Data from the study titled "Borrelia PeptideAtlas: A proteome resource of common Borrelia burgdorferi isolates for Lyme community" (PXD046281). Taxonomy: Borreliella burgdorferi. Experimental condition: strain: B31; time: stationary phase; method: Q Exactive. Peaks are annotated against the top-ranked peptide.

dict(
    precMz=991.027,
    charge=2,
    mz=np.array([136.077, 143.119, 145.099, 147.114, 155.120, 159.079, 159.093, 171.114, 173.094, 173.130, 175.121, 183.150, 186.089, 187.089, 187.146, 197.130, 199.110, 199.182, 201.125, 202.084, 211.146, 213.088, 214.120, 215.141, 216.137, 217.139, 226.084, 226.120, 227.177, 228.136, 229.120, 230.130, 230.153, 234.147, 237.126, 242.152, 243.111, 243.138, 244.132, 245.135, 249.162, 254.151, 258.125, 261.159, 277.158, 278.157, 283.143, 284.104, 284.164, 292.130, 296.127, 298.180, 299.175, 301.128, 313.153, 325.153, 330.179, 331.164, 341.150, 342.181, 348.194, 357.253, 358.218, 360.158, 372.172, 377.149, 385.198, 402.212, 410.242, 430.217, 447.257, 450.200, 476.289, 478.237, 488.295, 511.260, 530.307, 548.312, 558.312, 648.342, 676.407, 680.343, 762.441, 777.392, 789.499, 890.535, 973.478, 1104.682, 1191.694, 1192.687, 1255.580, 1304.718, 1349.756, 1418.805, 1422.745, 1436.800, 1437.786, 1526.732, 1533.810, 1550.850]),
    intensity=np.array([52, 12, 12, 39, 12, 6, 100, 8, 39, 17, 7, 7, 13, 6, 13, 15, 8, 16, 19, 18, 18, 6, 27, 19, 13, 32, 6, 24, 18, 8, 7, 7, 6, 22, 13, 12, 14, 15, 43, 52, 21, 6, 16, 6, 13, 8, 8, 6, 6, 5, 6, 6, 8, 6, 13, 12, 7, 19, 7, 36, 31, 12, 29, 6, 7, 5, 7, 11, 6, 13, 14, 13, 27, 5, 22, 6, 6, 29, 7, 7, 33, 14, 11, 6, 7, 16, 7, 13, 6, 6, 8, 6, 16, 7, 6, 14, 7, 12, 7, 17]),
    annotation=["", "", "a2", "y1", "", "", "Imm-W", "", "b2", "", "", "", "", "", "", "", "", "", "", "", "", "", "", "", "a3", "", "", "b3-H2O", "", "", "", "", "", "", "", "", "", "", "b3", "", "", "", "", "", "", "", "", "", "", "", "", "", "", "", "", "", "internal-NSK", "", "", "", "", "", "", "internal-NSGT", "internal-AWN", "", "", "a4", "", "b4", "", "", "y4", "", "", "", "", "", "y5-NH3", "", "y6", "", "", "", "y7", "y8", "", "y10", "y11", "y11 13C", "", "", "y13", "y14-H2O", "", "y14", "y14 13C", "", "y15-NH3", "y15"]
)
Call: TAAWNSGTSTLTITVNSKK via the M+1 peak
How sure: 85%
Other possibilities: none
Mods: none
Calculated monoisotopic mass: 1979.0324 Da
Intensity explained: 33%
Bond coverage: 12 of 18